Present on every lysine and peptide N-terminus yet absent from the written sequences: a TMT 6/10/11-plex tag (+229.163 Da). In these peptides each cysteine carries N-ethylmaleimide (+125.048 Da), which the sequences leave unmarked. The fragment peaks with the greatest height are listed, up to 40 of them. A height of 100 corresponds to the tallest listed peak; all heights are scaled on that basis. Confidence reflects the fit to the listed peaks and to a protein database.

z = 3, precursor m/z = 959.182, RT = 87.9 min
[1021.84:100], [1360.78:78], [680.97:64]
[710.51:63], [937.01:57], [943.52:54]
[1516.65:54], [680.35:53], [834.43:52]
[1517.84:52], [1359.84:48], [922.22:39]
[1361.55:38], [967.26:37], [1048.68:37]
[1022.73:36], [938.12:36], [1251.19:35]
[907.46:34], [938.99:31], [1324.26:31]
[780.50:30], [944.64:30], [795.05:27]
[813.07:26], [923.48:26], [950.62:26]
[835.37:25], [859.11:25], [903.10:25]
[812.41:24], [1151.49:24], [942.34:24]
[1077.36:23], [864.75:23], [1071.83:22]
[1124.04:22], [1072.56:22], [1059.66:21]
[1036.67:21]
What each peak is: y4 780.50 | y5 943.52 | y6 1072.56 | y9++ 710.51 | y13++ 1021.84 | y15++ 1151.49 | b5 834.43 | b8 1359.84 | b8++ 680.35 | b13++ 967.26 | b14++ 1048.68 | b5 M+1 835.37 | y5 M+1 944.64
Leading candidate: DETMQPAKPSFLEYFEQK
Conf.: 90%
PTMs: only the fixed ones | Intensity explained: 39% | Cleavages seen: 7 of 17 | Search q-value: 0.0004 | From protein: Serine/threonine-protein kinase 4 (Stk4, Q9JI11)

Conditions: Source species: Mus musculus. Enzyme: trypsin. Run on LTQ Orbitrap Velos, fragmented with CID. Expect fragment mass errors of up to 0.5 m/z.